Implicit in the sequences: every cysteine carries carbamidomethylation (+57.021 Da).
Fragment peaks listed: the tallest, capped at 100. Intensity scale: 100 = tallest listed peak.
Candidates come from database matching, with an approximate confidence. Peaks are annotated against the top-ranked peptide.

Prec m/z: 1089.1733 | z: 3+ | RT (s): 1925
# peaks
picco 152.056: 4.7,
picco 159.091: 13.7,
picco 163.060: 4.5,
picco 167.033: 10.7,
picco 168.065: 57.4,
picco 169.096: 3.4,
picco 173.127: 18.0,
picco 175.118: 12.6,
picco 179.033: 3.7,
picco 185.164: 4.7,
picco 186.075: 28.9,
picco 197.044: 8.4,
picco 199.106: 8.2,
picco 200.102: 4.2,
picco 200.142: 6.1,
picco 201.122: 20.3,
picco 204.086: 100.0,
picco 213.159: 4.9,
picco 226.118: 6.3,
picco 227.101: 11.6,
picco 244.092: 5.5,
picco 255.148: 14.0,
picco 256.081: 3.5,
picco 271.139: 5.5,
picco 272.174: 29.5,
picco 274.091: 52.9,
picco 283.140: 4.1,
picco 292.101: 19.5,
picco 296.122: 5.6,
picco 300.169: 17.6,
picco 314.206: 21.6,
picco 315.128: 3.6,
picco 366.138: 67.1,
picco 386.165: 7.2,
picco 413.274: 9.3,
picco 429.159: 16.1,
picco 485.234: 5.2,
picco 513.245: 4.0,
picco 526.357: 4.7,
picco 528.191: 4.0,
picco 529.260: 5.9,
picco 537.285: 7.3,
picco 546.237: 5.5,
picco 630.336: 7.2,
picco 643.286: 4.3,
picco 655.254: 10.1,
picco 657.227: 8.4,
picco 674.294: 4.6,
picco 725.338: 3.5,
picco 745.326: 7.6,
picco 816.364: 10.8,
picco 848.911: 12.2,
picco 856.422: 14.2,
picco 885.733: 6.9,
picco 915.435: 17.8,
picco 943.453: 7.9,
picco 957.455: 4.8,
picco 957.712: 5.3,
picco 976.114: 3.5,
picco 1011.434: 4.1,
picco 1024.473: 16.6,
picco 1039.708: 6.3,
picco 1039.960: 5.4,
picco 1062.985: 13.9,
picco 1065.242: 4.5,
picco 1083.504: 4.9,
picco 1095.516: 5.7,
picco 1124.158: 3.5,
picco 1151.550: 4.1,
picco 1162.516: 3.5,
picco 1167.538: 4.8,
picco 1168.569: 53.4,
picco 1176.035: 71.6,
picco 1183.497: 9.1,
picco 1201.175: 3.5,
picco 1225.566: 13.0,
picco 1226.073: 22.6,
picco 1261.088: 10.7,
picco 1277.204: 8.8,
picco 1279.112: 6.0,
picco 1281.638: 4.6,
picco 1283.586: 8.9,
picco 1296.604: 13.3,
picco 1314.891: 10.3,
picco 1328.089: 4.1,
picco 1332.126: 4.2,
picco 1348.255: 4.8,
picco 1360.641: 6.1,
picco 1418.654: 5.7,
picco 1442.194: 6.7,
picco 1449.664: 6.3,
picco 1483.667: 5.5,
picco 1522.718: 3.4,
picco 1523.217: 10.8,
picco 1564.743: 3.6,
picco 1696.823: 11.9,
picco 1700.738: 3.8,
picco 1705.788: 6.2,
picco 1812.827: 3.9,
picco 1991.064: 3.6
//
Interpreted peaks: y1 = 175.118, y6 = 630.336, y8 = 856.422, y9 = 943.453, y11 = 1168.569, y12 = 1283.586, y16 = 1696.823, y16^2 = 848.911, y20^2 = 1062.985, y22^2 = 1176.035, y23^2 = 1225.566, y24^2 = 1261.088, y25^2 = 1296.604, y26^2 = 1332.126, y27^2 = 1360.641, y29^2 = 1483.667, b2 = 300.169, b4 = 546.237, b6 = 674.294, b7 = 745.326, b8 = 816.364, b9 = 915.435, y11-NH3 = 1151.550, a2 = 272.174, prec-NH3^3 = 1083.504, internal-GAA = 200.102, internal-DGA = 244.092, internal-AQA = 271.139, internal-EGQ = 315.128, internal-EGQA = 386.165, internal-PSED = 429.159, internal-PTSKD = 529.260, internal-PEPSED = 655.254, imm. W = 159.091, y23^2 13C = 1226.073
Ranked matches:
1. WLMDGAAAVPEPSEDPTSKDPQSPEGQAQAR | 99%
Molecular formula: C138H213N39O51S; Calculated monoisotopic mass: 3264.4993 Da; Share of listed intensity explained: 39%; Cleavages seen: 15 of 30; Residues the ladder does not order: W1-L2, M3-D4, P10-E11, P12-D15, P16-K19, P21-Q22, P24-E25, G26-A30

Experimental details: Proteins were subjected to digestion with trypsin. Fragmentation: HCD.